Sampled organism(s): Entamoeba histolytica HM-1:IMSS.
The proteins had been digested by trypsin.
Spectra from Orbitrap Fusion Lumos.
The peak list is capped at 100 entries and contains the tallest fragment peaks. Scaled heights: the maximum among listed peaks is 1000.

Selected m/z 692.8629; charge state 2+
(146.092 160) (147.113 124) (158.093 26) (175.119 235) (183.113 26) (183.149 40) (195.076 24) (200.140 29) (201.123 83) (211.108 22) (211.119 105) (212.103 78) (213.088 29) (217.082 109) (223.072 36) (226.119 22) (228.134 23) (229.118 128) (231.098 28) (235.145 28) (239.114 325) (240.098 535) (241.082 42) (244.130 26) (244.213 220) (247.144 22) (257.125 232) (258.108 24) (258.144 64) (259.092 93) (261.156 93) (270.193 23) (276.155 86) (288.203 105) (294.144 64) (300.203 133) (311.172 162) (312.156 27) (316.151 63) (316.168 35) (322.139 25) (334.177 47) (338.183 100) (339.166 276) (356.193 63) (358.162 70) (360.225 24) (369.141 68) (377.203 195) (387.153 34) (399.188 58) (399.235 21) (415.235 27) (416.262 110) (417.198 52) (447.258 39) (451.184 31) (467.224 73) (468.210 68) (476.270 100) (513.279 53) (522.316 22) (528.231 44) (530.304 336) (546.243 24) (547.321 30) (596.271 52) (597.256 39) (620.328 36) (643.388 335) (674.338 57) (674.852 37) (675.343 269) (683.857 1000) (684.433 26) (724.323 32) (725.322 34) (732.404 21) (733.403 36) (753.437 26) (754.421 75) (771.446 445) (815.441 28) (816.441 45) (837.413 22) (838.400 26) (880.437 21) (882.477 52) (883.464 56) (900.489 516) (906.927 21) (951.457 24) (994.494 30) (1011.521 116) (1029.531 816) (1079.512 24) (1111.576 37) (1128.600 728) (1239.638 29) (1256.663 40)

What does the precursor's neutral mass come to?
The expression (m/z − 1.00728) × 2 evaluates to 1383.711 Da.

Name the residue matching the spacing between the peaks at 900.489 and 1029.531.
Gap of 129.042 observed, consistent with residue mass 129.043 for glutamate (E).

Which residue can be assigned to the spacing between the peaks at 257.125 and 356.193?
A gap of 99.068 fits valine (V), residue mass 99.068.

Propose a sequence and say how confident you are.
* QQVEEQLNQIR - near certain

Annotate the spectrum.
158.093 y_1-NH3, 175.119 y_1, 200.140 QV-CO internal, 201.123 VE-CO internal, 211.108 VE-H2O internal, 228.134 QV internal, 229.118 VE internal, 231.098 EE-CO internal, 239.114 b_2-H2O, 240.098 b_2-NH3, 241.082 EE-H2O internal, 257.125 b_2, 258.108 EQ internal, 259.092 EE internal, 270.193 y_2-H2O, 288.203 y_2, 338.183 b_3-H2O, 339.166 b_3-NH3, 356.193 b_3, 358.162 VEE internal, 369.141 EEQ-H2O internal, 387.153 EEQ internal, 399.235 y_3-NH3, 416.262 y_3, 467.224 b_4-H2O, 468.210 b_4-NH3, 513.279 y_4-NH3, 530.304 y_4, 596.271 b_5-H2O, 597.256 b_5-NH3, 643.388 y_5, 683.857 precursor-H2O++, 724.323 b_6-H2O, 754.421 y_6-NH3, 771.446 y_6, 837.413 b_7-H2O, 838.400 b_7-NH3, 882.477 y_7-H2O, 883.464 y_7-NH3, 900.489 y_7, 951.457 b_8-H2O, 1011.521 y_8-H2O, 1029.531 y_8, 1079.512 b_9-H2O, 1111.576 y_9-NH3, 1128.600 y_9, 1239.638 y_10-NH3, 1256.663 y_10